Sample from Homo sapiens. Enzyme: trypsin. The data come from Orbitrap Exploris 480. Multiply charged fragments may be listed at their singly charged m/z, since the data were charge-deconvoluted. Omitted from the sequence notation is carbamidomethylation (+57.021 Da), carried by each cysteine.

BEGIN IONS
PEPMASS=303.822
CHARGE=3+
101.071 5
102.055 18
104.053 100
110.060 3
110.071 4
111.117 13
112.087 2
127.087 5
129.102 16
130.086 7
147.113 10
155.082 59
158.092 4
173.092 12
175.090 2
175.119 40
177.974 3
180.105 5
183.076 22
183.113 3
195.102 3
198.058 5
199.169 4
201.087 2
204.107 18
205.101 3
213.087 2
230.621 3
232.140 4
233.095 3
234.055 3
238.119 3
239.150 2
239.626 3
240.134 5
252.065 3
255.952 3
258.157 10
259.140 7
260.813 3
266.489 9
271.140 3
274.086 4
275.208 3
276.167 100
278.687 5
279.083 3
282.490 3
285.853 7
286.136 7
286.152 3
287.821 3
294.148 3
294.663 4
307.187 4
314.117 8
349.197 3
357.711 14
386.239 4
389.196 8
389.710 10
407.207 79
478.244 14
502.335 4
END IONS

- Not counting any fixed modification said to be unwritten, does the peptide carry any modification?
  The answer is yes: oxidation on M2.

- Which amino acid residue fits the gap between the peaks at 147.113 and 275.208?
  The spacing of 128.095 matches lysine (K), whose residue mass is 128.095.

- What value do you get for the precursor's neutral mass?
  908.444 Da. Working: subtract the proton mass 1.00728 from the m/z, then multiply by 3.

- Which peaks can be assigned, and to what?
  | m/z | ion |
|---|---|
| 147.113 | y_1+ +K |
| 275.208 | y_2+ +K |
| 502.335 | y_4+ +VQ |
| 389.710 | y_6++ +M(ox)E |
| 279.083 | b_2+ +MM(ox) |
| 129.102 | y_1-H2O+ |
| 130.086 | y_1-NH3+ |
| 386.239 | y_3-NH3+ |
| 307.187 | y_5-H2O++ |
| 357.711 | y_6-CH4SO++ |
| 282.490 | prec-CH4SO+++ |
| 101.071 | immonium Q |
| 102.055 | immonium E |
| 104.053 | immonium M |

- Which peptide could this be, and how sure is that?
  MM(ox)EVQKK (prob. 0.85) or M(ox)MEVQKK (prob. 0.15)
Positional isomers that this scan does not fully resolve.

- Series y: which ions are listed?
  y1, y2, y4 and y6.